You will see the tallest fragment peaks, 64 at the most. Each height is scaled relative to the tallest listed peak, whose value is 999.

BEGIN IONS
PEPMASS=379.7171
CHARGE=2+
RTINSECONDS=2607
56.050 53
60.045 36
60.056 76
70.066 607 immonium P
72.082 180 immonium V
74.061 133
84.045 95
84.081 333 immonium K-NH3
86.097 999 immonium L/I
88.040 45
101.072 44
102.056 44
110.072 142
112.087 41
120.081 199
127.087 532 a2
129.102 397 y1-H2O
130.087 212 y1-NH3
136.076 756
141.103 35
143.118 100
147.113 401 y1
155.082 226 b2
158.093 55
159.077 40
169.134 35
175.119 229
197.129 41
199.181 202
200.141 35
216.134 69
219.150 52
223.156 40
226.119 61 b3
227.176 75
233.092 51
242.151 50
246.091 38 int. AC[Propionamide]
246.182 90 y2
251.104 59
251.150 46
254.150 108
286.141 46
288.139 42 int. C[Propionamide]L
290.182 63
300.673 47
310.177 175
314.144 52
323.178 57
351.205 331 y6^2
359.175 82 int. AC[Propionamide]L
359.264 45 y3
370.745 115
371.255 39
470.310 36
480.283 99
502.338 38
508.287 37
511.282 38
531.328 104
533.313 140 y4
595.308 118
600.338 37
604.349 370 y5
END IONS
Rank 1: GPAC[Propionamide]LVK
P(correct): 0.90
Modifications: propionamide on C4
Formula: C33H59N9O9S
Theoretical neutral mass: 757.4156 Da
Error: +5.3 ppm
Explained intensity: 55%
Bond coverage: 6 of 6
Taxon: Homo sapiens
Order taken from the database: none

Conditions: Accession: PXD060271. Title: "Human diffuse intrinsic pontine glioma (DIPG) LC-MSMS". Source species: Homo sapiens. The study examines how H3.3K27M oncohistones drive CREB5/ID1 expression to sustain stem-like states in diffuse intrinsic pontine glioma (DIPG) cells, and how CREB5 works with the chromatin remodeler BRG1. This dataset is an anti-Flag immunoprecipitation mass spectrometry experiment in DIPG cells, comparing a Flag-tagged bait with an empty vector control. Protease used: trypsin. Precursors were fragmented using HCD; instrument: Q Exactive HF.